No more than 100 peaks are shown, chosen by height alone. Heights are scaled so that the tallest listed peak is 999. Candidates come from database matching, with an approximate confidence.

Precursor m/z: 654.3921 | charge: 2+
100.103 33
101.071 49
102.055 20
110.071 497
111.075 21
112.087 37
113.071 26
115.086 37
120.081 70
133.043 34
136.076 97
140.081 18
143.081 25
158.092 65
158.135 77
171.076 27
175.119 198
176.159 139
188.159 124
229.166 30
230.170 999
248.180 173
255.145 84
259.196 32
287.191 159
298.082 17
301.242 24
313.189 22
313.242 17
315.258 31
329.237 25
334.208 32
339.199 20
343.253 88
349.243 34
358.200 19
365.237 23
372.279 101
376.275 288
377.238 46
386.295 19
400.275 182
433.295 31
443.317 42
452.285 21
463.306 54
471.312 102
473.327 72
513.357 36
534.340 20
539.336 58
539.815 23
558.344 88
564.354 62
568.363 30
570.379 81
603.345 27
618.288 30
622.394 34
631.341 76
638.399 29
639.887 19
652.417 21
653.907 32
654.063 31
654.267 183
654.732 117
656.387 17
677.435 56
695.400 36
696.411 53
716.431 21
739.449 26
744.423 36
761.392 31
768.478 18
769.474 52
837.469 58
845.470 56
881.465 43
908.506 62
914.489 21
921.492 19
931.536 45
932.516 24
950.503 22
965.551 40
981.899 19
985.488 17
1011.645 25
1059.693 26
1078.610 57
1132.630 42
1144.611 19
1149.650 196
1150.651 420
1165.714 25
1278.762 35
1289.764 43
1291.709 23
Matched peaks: 376.275 -> y1, 463.306 -> y2, 564.354 -> y3, 677.435 -> y4, 837.469 -> y5, 908.506 -> y6, 287.191 -> b1, 400.275 -> b2, 471.312 -> b3, 631.341 -> b4, 744.423 -> b5, 845.470 -> b6, 914.489 -> b7-H2O, 259.196 -> a1, 372.279 -> a2, 443.317 -> a3, 603.345 -> a4, 716.431 -> a5, 133.043 -> C(cam) immonium, 230.170 -> cleaved tag
Interpretation: [TMT6plex]-GLAC[Carbamidomethyl]LTSK[TMT6plex], probability 0.99
Elemental formula: C51[13C]8H104N12[15N]2O16S; Calculated mass: 1306.7685 Da; Backbone bonds with an ion: 7 of 7; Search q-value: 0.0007; Protein: Major facilitator superfamily (MFS) profile domain-containing protein (NEMVEDRAFT_v1g244424, A7SD36); Protein's organism: Nematostella vectensis; Observed mass: 1306.770 Da

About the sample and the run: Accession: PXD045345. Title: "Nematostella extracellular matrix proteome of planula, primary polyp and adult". The sample analysed here came from Nematostella vectensis. Mesoglea decellularized with N-lauryl-sarcosinate and water washes; proteins solubilized in 1 M DTT at 90 °C, TCA precipitated, SP3 trypsin digestion, TMT10plex labelling pooled as TMT9plex, offline high pH RP fractionation, LC-MS/MS on Q Exactive. The sample: material: decellularized mesoglea (extracellular matrix). Digestion of the proteins employed trypsin. Data acquired on Q Exactive.